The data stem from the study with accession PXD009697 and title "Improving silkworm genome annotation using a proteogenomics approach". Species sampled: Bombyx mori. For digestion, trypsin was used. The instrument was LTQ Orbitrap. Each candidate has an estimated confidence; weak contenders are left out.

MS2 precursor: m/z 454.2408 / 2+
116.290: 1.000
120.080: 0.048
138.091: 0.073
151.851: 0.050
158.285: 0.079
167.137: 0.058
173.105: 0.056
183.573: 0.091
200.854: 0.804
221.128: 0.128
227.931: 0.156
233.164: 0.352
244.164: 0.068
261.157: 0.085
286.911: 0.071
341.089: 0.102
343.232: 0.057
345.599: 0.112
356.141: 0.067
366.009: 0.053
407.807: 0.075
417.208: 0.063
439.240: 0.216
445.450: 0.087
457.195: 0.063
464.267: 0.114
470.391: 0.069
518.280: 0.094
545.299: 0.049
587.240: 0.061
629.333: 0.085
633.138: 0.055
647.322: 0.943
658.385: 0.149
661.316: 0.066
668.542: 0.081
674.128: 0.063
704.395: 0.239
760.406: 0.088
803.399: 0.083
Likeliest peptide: FLQ[Deamidated]EQ[Deamidated]IK (90%)
Modifications: deamidation on Q3 and deamidation on Q5; Calculated monoisotopic mass: 906.4698 Da; Error: -3.1 ppm; Intensity explained: 26%; Bonds covered: 3 of 6
Fragment matches:
116.290: 1.000 [?]
120.080: 0.048 [imm F]
138.091: 0.073 [?]
151.851: 0.050 [?]
158.285: 0.079 [?]
167.137: 0.058 [?]
173.105: 0.056 [?]
183.573: 0.091 [?]
200.854: 0.804 [?]
221.128: 0.128 [?]
227.931: 0.156 [?]
233.164: 0.352 [a(2)]
244.164: 0.068 [?]
261.157: 0.085 [b(2)]
286.911: 0.071 [?]
341.089: 0.102 [?]
343.232: 0.057 [?]
345.599: 0.112 [?]
356.141: 0.067 [?]
366.009: 0.053 [?]
407.807: 0.075 [?]
417.208: 0.063 [?]
439.240: 0.216 [?]
445.450: 0.087 [?]
457.195: 0.063 [?]
464.267: 0.114 [?]
470.391: 0.069 [?]
518.280: 0.094 [y(4)]
545.299: 0.049 [?]
587.240: 0.061 [?]
629.333: 0.085 [?]
633.138: 0.055 [?]
647.322: 0.943 [y(5)]
658.385: 0.149 [?]
661.316: 0.066 [?]
668.542: 0.081 [?]
674.128: 0.063 [?]
704.395: 0.239 [?]
760.406: 0.088 [y(6)]
803.399: 0.083 [?]